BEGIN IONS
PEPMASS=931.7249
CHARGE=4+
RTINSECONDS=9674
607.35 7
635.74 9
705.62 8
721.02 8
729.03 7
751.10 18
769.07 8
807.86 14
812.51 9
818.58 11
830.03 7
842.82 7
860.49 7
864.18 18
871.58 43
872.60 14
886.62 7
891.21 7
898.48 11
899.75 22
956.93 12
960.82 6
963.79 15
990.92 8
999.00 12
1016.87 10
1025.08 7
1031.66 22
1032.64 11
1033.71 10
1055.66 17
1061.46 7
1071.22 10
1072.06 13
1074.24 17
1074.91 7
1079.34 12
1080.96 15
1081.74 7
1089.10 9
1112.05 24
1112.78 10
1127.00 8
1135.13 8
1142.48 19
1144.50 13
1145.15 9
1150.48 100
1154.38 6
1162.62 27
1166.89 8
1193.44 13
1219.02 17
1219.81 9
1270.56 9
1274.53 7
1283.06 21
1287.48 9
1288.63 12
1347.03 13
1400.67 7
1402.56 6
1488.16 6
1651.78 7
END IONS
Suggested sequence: FKDLGEEHFKGLVLIAFSQYLQQC[+57.0215]PFDEHVK with an M+1 precursor, probability 0.25
Ions assigned: y7 at 871.58; y8 at 1031.66; y10 at 1287.48; y11 at 1400.67; y15++ at 963.79; y16++ at 999.00; y17++ at 1055.66; y27+++ at 1074.24; b11 at 1288.63; b13++ at 751.10; b14++ at 807.86; b15++ at 864.18; b16++ at 899.75; b18++ at 1016.87; b19++ at 1080.96; b19+++ at 721.02; b21++ at 1219.02; b22++ at 1283.06; b23++ at 1347.03; b23+++ at 898.48; y18++ or y28+++ at 1112.05; y7 M+1 at 872.60; y8 M+1 at 1032.64

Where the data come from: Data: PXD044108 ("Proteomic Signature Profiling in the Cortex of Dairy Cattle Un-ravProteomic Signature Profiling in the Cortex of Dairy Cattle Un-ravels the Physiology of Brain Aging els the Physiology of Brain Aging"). The sample analysed here came from Bos taurus. The protein sample was treated with trypsin for digestion. Spectra were recorded on LTQ Orbitrap using CID fragmentation. Expect fragment mass errors of up to 0.5 m/z.